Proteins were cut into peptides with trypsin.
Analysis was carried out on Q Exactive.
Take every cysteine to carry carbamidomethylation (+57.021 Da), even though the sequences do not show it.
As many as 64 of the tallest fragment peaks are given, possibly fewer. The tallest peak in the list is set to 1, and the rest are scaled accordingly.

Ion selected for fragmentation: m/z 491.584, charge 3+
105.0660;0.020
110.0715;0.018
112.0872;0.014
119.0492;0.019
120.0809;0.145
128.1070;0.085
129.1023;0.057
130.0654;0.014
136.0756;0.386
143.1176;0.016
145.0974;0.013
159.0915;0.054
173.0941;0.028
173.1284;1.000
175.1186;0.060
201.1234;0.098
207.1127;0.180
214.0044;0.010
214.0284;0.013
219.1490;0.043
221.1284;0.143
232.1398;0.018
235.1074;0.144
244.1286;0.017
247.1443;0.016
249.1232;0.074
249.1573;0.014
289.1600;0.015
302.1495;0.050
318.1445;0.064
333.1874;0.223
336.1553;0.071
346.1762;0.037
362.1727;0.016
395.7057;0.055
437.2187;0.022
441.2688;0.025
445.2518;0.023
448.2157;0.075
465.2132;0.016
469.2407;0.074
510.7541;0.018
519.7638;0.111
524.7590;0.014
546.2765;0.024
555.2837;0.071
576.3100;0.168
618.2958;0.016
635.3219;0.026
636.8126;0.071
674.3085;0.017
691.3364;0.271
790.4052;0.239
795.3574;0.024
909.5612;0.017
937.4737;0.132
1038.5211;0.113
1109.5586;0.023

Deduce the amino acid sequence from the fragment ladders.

The precursor ion (m/z 491.584, charge 3+) has a neutral mass of 1471.730 Da.

From a start of water plus a proton (19.018), the y ions read from the C-terminal end:
y1 175.1186: +156.1008 = R
y2 232.1398: +57.0212 = G
y3 333.1874: +101.0476 = T
y4 448.2157: +115.0283 = D
y5 576.3100: +128.0943 = K
y6 691.3364: +115.0264 = D
y7 790.4052: +99.0688 = V
y8 937.4737: +147.0685 = F
y9 1038.5211: +101.0474 = T
y10 1109.5586: +71.0375 = A
Last y ion to MH+: 363.18 = an unassigned stretch

Result: {363.18}ATFVDKDTGR, incomplete where a mass is shown.

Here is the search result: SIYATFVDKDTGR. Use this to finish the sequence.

363.18 Da is SIY, whose residues add up to 363.179.
The peptide's calculated mass is 1471.731 Da.

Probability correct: 99%
Peak identities: 175.1186 [y1]; 232.1398 [y2]; 333.1874 [y3]; 448.2157 [y4]; 576.3100 [y5]; 691.3364 [y6]; 346.1762 [y6 2+]; 790.4052 [y7]; 395.7057 [y7 2+]; 937.4737 [y8]; 469.2407 [y8 2+]; 1038.5211 [y9]; 519.7638 [y9 2+]; 1109.5586 [y10]; 555.2837 [y10 2+]; 636.8126 [y11 2+]; 201.1234 [b2]; 674.3085 [y6-NH3]; 510.7541 [y9-H2O 2+]; 546.2765 [y10-H2O 2+]; 173.1284 [a2]; 207.1127 [internal YA-CO]; 219.1490 [internal FV-CO]; 221.1284 [internal TF-CO]; 235.1074 [internal YA]; 244.1286 [internal DK]; 247.1443 [internal FV]; 249.1232 [internal TF]; 318.1445 [internal YAT-H2O]; 336.1553 [internal YAT]; 362.1727 [internal FVD]; 112.0872 [Imm-R-NH3]; 120.0809 [Imm-F]; 136.0756 [Imm-Y]